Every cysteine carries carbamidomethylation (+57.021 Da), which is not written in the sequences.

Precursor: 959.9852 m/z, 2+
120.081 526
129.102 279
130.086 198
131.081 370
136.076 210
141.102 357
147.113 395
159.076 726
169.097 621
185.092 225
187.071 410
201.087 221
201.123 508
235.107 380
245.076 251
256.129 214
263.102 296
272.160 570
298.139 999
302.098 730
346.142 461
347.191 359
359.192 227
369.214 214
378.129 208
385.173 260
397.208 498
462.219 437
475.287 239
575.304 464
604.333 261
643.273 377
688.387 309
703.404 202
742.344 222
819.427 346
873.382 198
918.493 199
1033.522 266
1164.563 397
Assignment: SALSPAEVMDVMILDAEK - 0.90
PTMs: none
Elemental formula: C82H139N19O29S2
Theoretical neutral mass: 1917.9428 Da
Precursor mass error: +6.8 ppm
Explained intensity: 59%
Taxon: Treponema denticola
Residues the ladder does not order: S1-A2, P5-V8, A16-E17
Matched peaks: {"129.102": "y1-H2O", "130.086": "y1-NH3", "131.081": "a2", "147.113": "y1", "159.076": "b2", "256.129": "internal SPA", "272.160": "b3", "298.139": "internal PAE", "346.142": "internal VMD", "347.191": "y3", "359.192": "b4", "369.214": "internal ALSP", "385.173": "internal SPAE", "397.208": "internal PAEV", "462.219": "y4", "575.304": "y5", "643.273": "internal PAEVMD", "688.387": "y6", "819.427": "y7", "918.493": "y8", "1033.522": "y9", "1164.563": "y10"}

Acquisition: The origin of the sample is Treponema denticola ATCC 35405. The sample: strain: ATCC 35405. Proteolysis: trypsin. Acquired on Q Exactive.